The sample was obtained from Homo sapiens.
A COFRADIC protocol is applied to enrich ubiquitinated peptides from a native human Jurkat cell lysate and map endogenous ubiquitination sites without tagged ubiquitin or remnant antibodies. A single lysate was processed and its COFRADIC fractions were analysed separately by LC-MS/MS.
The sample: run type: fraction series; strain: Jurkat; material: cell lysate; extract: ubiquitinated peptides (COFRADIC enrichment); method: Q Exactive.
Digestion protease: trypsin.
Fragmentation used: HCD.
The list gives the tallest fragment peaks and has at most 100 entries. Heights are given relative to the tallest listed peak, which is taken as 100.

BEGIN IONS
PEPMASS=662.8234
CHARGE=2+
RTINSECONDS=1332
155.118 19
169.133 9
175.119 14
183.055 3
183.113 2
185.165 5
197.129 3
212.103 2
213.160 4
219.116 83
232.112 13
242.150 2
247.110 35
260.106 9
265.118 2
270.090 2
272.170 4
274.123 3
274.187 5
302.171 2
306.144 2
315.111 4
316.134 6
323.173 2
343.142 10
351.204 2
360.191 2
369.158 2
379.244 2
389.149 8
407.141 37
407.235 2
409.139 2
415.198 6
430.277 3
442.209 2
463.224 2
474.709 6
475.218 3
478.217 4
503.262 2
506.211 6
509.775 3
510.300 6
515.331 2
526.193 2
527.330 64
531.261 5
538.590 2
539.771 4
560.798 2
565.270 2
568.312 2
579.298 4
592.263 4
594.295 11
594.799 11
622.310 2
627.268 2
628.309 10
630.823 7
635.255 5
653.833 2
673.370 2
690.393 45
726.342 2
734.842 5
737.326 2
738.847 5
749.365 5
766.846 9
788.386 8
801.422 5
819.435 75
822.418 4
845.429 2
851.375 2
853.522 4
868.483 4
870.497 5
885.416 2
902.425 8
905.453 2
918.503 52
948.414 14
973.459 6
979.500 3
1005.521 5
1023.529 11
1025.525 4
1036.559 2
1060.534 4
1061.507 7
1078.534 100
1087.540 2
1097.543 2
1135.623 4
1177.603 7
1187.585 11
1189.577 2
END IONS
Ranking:
  M[+15.9949]VC[+57.0215]VEYPGVVR (firm)
Matched intensity: 67% | Backbone bonds with an ion: 9 of 10 | From protein: General transcription factor 3C polypeptide 5 (GTF3C5, Q9Y5Q8) | Observed mass: 1323.632 Da
What each peak is: 1078.534 [y9]; 219.116 [a2]; 819.435 [y7]; 527.330 [y5]; 918.503 [y8]; 690.393 [y6]; 407.141 [b3]; 247.110 [b2]; 175.119 [y1]; 232.112 [internal VC[+57.0215]-CO]; 343.142 [b3-CH4SO]; 260.106 [internal VC[+57.0215]]; 389.149 [internal C[+57.0215]VE]; 1177.603 [y10]; 630.823 [precursor-CH4SO++]; 1061.507 [y9-NH3]; 506.211 [b4]; 510.300 [y5-NH3]; 635.255 [b5]; 274.187 [y2]; 801.422 [y7-H2O]; 531.261 [y9-NH3++]; 478.217 [a4]; 539.771 [y9++]; 430.277 [y4]; 183.113 [b2-CH4SO]; 442.209 [b4-CH4SO]; 673.370 [y6-NH3]